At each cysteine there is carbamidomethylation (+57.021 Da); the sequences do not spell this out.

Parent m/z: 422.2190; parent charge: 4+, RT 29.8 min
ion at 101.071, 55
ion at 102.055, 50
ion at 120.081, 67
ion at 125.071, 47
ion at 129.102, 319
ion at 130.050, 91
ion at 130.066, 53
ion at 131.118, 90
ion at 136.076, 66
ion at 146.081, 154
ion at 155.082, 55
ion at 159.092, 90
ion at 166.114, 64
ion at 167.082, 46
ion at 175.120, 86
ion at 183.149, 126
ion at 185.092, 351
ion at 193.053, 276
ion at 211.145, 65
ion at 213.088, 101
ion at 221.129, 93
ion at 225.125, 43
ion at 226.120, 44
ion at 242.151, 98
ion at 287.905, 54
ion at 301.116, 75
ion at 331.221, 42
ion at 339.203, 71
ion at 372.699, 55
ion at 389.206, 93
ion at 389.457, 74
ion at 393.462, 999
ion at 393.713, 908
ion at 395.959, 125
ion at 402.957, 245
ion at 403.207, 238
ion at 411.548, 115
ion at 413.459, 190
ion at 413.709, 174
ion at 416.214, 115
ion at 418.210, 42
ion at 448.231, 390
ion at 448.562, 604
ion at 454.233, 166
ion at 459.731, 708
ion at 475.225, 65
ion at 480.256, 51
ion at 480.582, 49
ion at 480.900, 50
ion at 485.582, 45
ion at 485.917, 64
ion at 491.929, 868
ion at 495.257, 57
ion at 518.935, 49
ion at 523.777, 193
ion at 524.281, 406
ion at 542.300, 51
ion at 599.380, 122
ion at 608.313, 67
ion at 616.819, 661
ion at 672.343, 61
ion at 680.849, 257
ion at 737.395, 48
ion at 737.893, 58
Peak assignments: 175.12 y1 +R, 331.22 y2 +R, 166.11 y2++, 372.70 y5++ +HFE, 416.21 y6++ +S, 459.73 y7++ +S, 523.78 y8++ +K, 616.82 y9++ +W, 411.55 y9+++, 680.85 y10++ +Q, 737.40 y11++ +L, 491.93 y11+++, 524.28 y12+++ +P, 393.46 y12++++, 213.09 b2 +DP, 454.23 b4 +LQ, 185.09 a2, 183.15 internal PL-CO, 211.15 internal PL, 242.15 internal LQ, 339.20 internal PLQ, 101.07 imm(Q), 102.06 imm(E), 120.08 imm(F), 159.09 imm(W), 393.71 y12++++ iso1, 737.89 y11++ iso1
Call: DPLQWKSSHFERR
Certainty: very strong
Formula: C75H112N24O21; Monoisotopic mass: 1684.8434 Da; Mass error: +2.1 ppm; From protein: Secretogranin-1 (CHGB, P05060); Protein positions: 527-539; Neutral mass: 1684.847 Da; Order not fixed by the main ion series: H9-E11

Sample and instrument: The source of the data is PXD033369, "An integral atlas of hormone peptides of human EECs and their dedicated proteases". Taxonomy: Homo sapiens. Experimental condition: genotype: CPE knockout. Measurement was carried out with no protease digestion. MS used: Orbitrap Exploris 480.